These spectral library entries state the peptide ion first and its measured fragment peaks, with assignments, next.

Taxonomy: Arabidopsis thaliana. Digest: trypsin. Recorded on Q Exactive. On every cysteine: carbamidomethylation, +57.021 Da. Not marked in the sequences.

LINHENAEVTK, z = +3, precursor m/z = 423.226
101.107 2 immonium K
102.055 45 immonium E
110.071 94 immonium H
120.080 10
129.102 94 y1-H2O
130.086 69 y1-NH3
147.112 88 y1
183.111 2 int VT-H2O
186.087 6 int NA
199.180 95 a2
201.088 5 int AE
201.121 10 int VT
215.139 13
224.114 5 int NH-CO
230.150 25 y2-H2O
235.082 52
248.160 100 y2
252.109 66 int NH
267.110 10 int HE
315.132 11
347.227 26 y3
348.168 2
363.139 5 int NHE-H2O
364.126 5
365.191 17 int INH
381.151 24 int NHE
418.231 29
444.168 10 int ENAE
458.259 3 y4-H2O
464.231 53 y8++
476.270 9 y4
495.202 14
495.719 2
504.230 15
512.740 16 y9-NH3++
521.253 23 y9++
547.309 3 y5
566.234 14
581.228 16
644.328 10 y6-NH3
661.225 2
661.346 18 y6
678.252 16
680.299 12
695.277 23
772.383 5 y7-H2O
773.362 5 y7-NH3
790.393 39 y7
791.349 9
808.352 13
927.444 6 y8
ID confidence: confident

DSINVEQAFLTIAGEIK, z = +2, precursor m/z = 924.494
129.103 12 y1-H2O
130.087 3 y1-NH3
136.076 43
147.113 14 y1
173.129 7 int SI-CO
175.119 22
186.124 35 int NV-CO
187.072 7 int GE
197.129 3
201.123 8 int SI
203.067 17 b2
214.119 20 int NV
227.102 33
228.134 41 int IN
258.109 29 int EQ
260.197 27 y2
270.145 12
298.140 100 b3-H2O
311.134 11 int EQA-H2O
316.149 20 b3
329.145 3 int EQA
343.160 8 int NVE
371.192 4 int IAGE
375.234 3
415.234 6
430.194 39 b4
446.263 51 y4
458.204 3
482.222 3
484.241 7
512.227 7
517.297 65 y5
526.266 3
529.260 22 b5
543.287 3
630.388 20 y6
731.430 44 y7
844.514 26 y8
880.487 20
881.505 11
991.584 31 y9
995.514 15
1062.616 34 y10
1110.539 3
1111.540 8
1173.633 7
1190.678 19 y11
1258.620 3
1319.728 42 y12
1359.682 3
1401.666 20
1402.664 22
1418.789 6 y13
ID confidence: confident

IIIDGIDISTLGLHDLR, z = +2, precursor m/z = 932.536
129.103 3
136.076 7
175.119 22 y1
199.181 100 a2
201.123 6 int IS
213.087 51
227.175 63 b2
229.118 15 int ID
258.147 3
286.140 62 int IDG
288.203 94 y2
326.171 18
360.155 46
371.229 7
374.240 6
399.225 43 int IIDG
401.168 24 int DGID
403.226 7 y3
445.246 4
473.238 3
475.288 13
479.227 7
507.225 3
512.309 8 b5
514.247 21
540.290 18 y4
627.341 3
710.395 38 y6
772.457 64
823.486 7 y7
924.533 25 y8
972.572 7
1011.559 94 y9
1124.644 54 y10
1239.672 89 y11
1241.654 17
1244.688 15
1352.752 8 y12
1391.737 3
1409.778 45 y13
1411.800 3
1524.800 49 y14
1526.834 13
1637.891 28 y15
ID confidence: fairly confident